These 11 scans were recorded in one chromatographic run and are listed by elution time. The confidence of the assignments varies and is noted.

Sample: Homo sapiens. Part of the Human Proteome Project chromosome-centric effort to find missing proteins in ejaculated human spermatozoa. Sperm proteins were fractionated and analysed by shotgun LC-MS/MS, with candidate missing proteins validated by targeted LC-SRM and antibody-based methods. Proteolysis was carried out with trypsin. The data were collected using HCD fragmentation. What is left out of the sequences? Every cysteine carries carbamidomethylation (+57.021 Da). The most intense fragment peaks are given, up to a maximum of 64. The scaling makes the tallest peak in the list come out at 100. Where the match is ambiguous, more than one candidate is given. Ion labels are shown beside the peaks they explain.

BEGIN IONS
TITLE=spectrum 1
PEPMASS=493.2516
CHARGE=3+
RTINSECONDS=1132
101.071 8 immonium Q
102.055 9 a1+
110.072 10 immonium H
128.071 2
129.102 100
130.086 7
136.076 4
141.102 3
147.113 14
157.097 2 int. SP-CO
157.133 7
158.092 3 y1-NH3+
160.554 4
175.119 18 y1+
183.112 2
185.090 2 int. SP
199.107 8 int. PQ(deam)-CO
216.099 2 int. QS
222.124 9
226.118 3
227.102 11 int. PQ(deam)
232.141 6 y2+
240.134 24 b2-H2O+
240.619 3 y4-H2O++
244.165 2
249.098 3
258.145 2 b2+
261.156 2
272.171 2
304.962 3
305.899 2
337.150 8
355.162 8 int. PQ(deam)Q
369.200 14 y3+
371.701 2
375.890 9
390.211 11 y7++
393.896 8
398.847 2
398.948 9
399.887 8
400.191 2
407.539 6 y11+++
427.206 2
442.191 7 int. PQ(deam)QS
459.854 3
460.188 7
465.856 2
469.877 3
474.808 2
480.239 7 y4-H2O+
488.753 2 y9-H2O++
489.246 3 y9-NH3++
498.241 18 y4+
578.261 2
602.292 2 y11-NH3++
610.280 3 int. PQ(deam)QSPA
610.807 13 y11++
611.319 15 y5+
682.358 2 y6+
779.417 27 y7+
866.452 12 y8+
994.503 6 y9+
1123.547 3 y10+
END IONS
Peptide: EKPQ(deam)QSPAIEHGR [fairly high, 90%]; else EKPQQ(deam)SPAIEHGR [very low, 10%]
These differ only in where the modification sits.
Elemental formula: C62H100N20O22
Calculated monoisotopic mass: 1476.7321 Da
Explained intensity: 53%
Backbone bonds with an ion: 11 of 12
Source protein: Myeloid leukemia factor 1 (MLF1, P58340)
Species: Homo sapiens
Residues the ladder does not order: E1-K2

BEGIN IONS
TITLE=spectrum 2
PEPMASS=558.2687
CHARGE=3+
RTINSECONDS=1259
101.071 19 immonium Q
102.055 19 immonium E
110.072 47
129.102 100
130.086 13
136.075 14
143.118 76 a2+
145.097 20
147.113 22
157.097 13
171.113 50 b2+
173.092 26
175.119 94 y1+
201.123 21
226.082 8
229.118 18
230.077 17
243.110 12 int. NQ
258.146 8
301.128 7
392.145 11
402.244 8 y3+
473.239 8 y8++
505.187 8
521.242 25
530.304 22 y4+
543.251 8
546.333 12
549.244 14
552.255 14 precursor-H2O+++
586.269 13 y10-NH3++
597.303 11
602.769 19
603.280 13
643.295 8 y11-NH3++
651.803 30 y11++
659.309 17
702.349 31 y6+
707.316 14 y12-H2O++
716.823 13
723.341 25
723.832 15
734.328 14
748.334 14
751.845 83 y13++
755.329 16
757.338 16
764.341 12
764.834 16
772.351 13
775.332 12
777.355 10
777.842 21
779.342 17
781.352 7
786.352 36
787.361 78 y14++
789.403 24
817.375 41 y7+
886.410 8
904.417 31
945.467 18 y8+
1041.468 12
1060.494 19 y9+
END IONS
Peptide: VAAENQDKDGDQNLR [high, 99%]
Elemental formula: C66H109N23O28
Calculated monoisotopic mass: 1671.7812 Da
Explained intensity: 45%
Backbone bonds with an ion: 10 of 14
Source protein: Sperm flagellar protein 2 (SPEF2, Q9C093)
Species: Homo sapiens
Residues the ladder does not order: A3-E4, N5-Q6, G10-D11, N13-L14

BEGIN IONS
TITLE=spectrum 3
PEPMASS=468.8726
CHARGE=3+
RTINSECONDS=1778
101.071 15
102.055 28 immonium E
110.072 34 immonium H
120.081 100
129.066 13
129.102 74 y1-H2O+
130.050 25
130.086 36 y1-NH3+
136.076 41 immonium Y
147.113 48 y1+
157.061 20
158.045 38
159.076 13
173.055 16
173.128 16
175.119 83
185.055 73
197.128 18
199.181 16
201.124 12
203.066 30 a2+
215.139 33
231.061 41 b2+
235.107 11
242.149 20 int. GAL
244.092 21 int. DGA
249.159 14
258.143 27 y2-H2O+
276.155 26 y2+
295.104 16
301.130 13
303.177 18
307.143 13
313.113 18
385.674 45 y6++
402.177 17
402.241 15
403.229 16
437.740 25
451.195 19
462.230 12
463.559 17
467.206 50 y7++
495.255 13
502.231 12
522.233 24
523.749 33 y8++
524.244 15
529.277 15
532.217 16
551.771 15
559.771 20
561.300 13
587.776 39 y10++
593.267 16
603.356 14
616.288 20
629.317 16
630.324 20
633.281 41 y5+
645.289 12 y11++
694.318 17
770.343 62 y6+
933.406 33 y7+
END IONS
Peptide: N(deam)DGALYHNNEEK [high, 99%]
Elemental formula: C58H85N17O24
Calculated monoisotopic mass: 1403.5953 Da
Explained intensity: 44%
Backbone bonds with an ion: 8 of 11
Source protein: SPRY domain-containing protein 7 (SPRYD7, Q5W111)
Species: Homo sapiens
Residues the ladder does not order: G3-A4, N8-E10

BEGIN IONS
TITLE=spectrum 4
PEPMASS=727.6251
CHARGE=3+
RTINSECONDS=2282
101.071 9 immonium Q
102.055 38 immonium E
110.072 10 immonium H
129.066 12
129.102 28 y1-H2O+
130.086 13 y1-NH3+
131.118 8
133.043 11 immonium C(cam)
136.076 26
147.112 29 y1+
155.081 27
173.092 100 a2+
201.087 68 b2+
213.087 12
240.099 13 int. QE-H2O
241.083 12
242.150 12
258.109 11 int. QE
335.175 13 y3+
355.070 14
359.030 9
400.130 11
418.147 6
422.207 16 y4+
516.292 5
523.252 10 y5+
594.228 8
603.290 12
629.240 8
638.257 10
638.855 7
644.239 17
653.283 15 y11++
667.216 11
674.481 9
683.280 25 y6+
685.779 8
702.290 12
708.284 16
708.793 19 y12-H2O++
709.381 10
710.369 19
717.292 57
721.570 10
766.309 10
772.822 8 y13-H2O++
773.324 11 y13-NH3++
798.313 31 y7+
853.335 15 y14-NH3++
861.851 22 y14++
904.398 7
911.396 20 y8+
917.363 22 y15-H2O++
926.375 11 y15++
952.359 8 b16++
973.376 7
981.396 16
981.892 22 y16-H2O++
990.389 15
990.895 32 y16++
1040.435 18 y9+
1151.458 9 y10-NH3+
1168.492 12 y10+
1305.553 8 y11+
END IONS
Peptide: AEEQ(deam)CQEHQELDCTSGMK [fairly high, 85%]; else AEEQCQEHQELDCTSGMK via the M+1 peak [very low, 10%]
Elemental formula: C84H133N25O37S3
Calculated monoisotopic mass: 2179.8456 Da
Explained intensity: 62%
Backbone bonds with an ion: 14 of 17
Source protein: A-kinase anchor protein 4 (AKAP4, Q5JQC9)
Species: Homo sapiens
Residues the ladder does not order: A1-E2, C5-E7

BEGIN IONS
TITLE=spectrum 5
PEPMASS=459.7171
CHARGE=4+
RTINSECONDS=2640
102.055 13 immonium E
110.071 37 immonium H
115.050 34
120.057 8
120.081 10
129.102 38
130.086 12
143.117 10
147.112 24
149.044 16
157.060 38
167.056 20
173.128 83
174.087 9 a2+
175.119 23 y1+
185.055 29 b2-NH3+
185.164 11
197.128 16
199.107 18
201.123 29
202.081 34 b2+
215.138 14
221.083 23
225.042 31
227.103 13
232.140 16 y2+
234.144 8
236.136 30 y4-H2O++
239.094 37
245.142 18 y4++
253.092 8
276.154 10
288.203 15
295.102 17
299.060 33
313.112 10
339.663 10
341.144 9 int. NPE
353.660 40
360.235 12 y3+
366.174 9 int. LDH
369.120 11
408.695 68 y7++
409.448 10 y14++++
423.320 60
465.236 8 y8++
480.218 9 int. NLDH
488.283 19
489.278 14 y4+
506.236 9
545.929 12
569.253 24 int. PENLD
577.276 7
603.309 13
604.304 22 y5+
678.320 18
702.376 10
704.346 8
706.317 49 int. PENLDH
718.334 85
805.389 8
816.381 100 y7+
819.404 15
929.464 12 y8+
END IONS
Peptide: SNPENLDHLPDDEKGR [high, 99%]
Elemental formula: C75H118N24O30
Calculated monoisotopic mass: 1834.8446 Da
Explained intensity: 38%
Backbone bonds with an ion: 8 of 15
Source protein: Ubiquitin carboxyl-terminal hydrolase 2 (USP2, O75604)
Species: Homo sapiens
Residues the ladder does not order: S1-N2, P3-H8, P10-D11

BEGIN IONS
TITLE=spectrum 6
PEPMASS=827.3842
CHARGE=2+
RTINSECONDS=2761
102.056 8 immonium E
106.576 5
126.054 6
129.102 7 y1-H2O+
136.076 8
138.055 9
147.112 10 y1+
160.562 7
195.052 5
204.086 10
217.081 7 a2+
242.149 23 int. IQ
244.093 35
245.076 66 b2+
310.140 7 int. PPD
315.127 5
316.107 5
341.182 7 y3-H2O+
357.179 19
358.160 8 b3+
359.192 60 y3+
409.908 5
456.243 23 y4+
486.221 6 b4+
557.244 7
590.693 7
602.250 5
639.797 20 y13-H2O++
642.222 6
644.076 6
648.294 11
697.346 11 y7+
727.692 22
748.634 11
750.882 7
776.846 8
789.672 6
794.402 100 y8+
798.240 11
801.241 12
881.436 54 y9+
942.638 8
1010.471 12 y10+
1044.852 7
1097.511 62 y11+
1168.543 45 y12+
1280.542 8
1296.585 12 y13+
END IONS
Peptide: N(deam)EIQASESPPSGPPDK [medium, 75%]; else NEIQ(deam)ASESPPSGPPDK [very low, 25%]
These differ only in where the modification sits.
Source protein: Uncharacterized protein SPEM2 (SPEM2, Q0P670)
Species: Homo sapiens

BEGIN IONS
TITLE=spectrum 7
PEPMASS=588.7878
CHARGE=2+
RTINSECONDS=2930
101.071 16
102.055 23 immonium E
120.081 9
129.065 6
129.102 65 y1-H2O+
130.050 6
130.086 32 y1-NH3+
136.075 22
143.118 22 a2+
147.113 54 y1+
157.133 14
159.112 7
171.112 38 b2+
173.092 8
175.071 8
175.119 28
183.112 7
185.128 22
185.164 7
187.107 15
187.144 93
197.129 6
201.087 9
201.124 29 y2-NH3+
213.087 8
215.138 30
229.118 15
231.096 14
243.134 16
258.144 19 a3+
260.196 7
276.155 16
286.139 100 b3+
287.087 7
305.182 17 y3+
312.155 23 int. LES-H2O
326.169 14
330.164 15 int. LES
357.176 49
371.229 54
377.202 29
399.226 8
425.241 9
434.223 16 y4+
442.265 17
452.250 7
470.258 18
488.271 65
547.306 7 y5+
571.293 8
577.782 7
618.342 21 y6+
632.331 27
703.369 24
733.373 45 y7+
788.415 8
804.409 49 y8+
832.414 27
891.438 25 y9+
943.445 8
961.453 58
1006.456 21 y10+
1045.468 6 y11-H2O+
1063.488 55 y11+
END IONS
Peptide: LGN(deam)SADALESAK [fairly high, 90%]
Elemental formula: C48H81N13O21
Calculated monoisotopic mass: 1175.5670 Da
Explained intensity: 45%
Backbone bonds with an ion: 10 of 11
Source protein: Peroxisomal membrane protein 11B (PEX11B, O96011)
Species: Homo sapiens
Residues the ladder does not order: S10-A11

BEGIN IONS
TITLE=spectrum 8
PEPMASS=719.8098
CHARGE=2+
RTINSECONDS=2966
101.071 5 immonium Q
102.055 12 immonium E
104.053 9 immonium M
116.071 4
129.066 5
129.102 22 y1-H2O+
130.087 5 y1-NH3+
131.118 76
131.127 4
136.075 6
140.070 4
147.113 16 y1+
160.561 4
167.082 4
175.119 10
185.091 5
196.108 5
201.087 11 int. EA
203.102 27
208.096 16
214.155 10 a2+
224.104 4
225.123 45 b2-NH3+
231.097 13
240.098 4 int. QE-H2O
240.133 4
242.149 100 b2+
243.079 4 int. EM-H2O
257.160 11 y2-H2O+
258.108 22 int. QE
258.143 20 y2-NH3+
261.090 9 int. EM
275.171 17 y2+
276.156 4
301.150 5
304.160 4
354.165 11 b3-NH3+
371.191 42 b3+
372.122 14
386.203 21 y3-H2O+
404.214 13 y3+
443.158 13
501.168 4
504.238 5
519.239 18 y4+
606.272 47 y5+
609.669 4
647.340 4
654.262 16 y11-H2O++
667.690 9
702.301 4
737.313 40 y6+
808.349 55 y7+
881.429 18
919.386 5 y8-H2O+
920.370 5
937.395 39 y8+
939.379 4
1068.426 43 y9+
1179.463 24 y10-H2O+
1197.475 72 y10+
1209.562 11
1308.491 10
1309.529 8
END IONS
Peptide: LQEMEAMSDEQK [high, 99%]
Elemental formula: C57H95N15O24S2
Calculated monoisotopic mass: 1437.6116 Da
Explained intensity: 71%
Backbone bonds with an ion: 10 of 11
Source protein: SUN domain-containing protein 5 (SUN5, Q8TC36)
Species: Homo sapiens
Residues the ladder does not order: L1-Q2

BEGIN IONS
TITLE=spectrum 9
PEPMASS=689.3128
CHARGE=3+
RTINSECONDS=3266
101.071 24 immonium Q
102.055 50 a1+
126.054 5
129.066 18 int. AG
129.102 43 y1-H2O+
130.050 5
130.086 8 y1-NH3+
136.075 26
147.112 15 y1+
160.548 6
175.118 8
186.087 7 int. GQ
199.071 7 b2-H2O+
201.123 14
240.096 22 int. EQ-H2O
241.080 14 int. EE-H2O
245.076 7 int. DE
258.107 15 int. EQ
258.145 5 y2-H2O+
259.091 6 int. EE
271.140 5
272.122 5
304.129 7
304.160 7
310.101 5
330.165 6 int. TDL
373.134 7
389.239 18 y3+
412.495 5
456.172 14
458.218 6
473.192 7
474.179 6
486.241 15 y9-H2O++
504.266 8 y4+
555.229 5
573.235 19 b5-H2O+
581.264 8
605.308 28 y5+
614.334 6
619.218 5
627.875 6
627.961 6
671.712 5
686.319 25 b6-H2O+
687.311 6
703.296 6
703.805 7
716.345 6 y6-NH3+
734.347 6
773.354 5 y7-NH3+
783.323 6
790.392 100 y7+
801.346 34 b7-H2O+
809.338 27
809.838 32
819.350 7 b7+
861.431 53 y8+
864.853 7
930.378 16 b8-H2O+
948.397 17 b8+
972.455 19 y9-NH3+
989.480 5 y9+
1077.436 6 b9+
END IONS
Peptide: ESMKDLDEEQAGQTDLEK [high, 99%]
Elemental formula: C83H136N22O37S
Calculated monoisotopic mass: 2064.9157 Da
Explained intensity: 69%
Backbone bonds with an ion: 9 of 17
Source protein: Glutamine-rich protein 2 (QRICH2, Q9H0J4)
Species: Homo sapiens
Residues the ladder does not order: E1-D7, G12-Q13, L16-E17

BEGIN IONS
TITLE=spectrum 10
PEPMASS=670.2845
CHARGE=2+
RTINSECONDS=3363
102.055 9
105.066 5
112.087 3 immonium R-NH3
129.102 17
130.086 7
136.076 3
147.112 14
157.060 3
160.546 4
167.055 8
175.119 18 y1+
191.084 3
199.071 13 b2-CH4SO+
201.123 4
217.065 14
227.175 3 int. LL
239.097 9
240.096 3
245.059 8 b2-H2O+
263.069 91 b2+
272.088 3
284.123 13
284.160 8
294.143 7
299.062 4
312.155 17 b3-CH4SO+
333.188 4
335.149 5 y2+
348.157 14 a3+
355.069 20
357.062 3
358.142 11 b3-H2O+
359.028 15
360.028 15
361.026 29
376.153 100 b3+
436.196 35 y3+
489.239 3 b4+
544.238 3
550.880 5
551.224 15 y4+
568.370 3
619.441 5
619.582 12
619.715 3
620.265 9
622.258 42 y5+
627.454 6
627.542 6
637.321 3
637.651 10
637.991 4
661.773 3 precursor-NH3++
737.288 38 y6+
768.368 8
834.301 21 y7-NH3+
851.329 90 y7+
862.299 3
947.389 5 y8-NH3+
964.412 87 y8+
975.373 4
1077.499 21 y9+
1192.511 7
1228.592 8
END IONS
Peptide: M(ox)DLLNDADTCR [high, 99%]
Elemental formula: C51H86N16O22S2
Calculated monoisotopic mass: 1338.5544 Da
Explained intensity: 67%
Backbone bonds with an ion: 9 of 10
Source protein: Dynein axonemal heavy chain 8 (DNAH8, Q96JB1)
Species: Homo sapiens
Residues the ladder does not order: M1-D2

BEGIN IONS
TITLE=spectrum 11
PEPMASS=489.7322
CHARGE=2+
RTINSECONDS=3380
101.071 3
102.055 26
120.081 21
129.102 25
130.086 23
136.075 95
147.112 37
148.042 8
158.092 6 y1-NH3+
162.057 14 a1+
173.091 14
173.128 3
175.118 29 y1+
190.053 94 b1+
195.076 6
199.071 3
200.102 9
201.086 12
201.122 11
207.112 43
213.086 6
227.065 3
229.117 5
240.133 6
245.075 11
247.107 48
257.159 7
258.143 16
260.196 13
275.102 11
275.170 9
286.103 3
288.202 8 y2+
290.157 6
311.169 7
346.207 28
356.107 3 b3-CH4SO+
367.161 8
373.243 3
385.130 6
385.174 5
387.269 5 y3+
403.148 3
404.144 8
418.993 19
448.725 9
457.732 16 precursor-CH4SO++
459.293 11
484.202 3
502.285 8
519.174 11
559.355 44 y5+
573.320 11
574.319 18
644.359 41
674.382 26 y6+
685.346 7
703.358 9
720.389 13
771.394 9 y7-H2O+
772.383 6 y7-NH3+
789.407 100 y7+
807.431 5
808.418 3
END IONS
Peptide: (ac)-M(ox)DDATVLR [high, 99%]
Elemental formula: C39H67N11O16S
Calculated monoisotopic mass: 977.4488 Da
Explained intensity: 33%
Backbone bonds with an ion: 6 of 7
Source protein: Testis-specific serine/threonine-protein kinase 2 (TSSK2, Q96PF2)
Species: Homo sapiens
Residues the ladder does not order: A4-T5